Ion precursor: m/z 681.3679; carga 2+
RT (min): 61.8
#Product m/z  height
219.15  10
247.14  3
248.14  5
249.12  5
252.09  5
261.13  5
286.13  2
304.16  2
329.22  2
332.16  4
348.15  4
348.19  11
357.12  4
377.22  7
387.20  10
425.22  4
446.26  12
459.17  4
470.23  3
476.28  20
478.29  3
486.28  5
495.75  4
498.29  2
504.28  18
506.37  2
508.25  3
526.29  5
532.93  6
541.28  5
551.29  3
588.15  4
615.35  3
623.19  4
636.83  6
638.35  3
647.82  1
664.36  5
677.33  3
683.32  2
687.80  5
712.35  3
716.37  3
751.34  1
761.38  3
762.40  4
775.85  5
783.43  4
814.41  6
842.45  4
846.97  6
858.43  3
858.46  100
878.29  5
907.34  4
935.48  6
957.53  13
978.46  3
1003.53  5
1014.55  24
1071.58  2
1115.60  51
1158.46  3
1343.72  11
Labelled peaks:
- a2, 219.15
- b2, 247.14
- b3, 348.19
- b4-H2O, 387.20
- y4, 446.26
- a5, 476.28
- b5-H2O, 486.28
- b5, 504.28
- PDTVL internal, 526.29
- b7, 716.37
- y8, 858.46
- y9, 957.53
- y10, 1014.55
- y11, 1115.60
First choice: FVTGVPDTVLGEK (confidence 99%)
Molecular formula: C62H100N14O20
Theoretical neutral mass: 1360.7238 Da
Share of listed intensity explained: 59%
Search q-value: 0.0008
Cleavage: one end was not made by the enzyme
Residues the ladder does not order: F1-V2, P6-D7, T8-V9, L10-K13

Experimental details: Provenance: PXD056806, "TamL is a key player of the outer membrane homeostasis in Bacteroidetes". The sample under study is from Flavobacterium johnsoniae. Recorded for this sample: medium: CYE medium. Proteolytic enzyme: trypsin. The experiment used timsTOF Pro as its mass spectrometer.